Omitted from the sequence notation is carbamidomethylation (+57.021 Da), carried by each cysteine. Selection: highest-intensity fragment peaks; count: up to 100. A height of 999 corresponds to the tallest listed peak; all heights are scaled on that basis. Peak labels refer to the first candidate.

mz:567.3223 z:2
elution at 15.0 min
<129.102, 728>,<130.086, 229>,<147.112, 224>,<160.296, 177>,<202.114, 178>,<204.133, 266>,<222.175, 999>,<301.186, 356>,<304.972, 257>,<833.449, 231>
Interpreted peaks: 147.11 (y1 +K) | 204.13 (y2 +G) | 301.19 (y3 +P) | 833.45 (b7) | 129.10 (y1-H2O) | 130.09 (y1-NH3)
Proposed sequence: LSHRPLEPGK
ID confidence: 0.90
Modified residues: none
Molecular formula: C50H84N16O14
Calculated mass: 1132.6353 Da
Precursor mass error: -4.6 ppm
Explained intensity: 56%
Bond coverage: 3 of 9
Precursor neutral mass: 1132.630 Da

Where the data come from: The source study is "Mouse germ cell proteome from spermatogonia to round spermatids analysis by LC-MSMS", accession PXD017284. Sampled organism(s): Mus musculus. Conditions of this sample: material: male germ cells; fraction: fraction 3. The protease used was trypsin. Acquired on Q Exactive HF with HCD.